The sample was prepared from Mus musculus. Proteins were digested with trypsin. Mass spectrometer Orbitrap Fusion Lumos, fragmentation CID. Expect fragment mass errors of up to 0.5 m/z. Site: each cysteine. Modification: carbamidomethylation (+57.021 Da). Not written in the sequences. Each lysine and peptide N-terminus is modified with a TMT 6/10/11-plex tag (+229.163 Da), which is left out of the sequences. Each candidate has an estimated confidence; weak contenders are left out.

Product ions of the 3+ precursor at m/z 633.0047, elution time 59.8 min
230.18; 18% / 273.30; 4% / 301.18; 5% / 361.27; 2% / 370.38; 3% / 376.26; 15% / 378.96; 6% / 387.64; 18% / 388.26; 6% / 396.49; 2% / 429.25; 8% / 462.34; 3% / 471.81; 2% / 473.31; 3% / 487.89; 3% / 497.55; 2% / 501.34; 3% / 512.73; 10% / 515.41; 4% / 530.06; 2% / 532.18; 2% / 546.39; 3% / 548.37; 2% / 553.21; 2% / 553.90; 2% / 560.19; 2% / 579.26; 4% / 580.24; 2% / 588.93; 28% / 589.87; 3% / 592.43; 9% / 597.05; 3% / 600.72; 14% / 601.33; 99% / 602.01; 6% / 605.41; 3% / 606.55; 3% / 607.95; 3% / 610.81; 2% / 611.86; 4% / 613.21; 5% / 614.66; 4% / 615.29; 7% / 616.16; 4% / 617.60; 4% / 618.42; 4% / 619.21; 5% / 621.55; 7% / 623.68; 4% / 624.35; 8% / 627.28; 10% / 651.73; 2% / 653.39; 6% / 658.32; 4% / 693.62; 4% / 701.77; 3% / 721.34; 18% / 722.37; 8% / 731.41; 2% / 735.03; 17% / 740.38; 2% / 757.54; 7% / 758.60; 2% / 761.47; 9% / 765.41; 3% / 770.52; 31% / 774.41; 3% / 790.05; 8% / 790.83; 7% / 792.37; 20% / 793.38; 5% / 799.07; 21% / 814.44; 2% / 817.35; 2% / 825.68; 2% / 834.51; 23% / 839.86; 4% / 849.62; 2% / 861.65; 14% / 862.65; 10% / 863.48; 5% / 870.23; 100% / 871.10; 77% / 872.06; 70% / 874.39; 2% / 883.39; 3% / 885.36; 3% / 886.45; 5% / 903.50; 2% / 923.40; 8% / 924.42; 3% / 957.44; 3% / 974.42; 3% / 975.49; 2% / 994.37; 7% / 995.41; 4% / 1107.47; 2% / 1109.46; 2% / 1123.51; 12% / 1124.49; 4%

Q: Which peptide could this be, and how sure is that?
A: AQYEAMAEQNRK
Conf.: 99%

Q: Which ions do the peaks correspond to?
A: b1 at 301.18 | y1 at 376.26 | b2 at 429.25 | y8++ at 588.93 | b3 at 592.43 | precursor-H2O+++ at 627.28 | b4 at 721.34 | b4 iso1 at 722.37 | y10++ at 735.03 | b11++ at 761.47 | b5 at 792.37 | b5 iso1 at 793.38 | y11++ at 799.07 | y5 at 903.50 | b6 at 923.40 | b6 iso1 at 924.42 | b7 at 994.37 | b7 iso1 at 995.41 | b8 at 1123.51 | b8 iso1 at 1124.49

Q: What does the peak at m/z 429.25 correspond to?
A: It is b2 at m/z 429.25: the first 2 residues (AQ), charge 1+.

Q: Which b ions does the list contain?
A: b1, b2, b3, b4, b5, b6, b7, b8 and b11.

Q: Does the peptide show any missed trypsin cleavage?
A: 1: after R11.

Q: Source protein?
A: Keratin, type I cytoskeletal 12 (Krt12, Q64291), residues 296 to 307.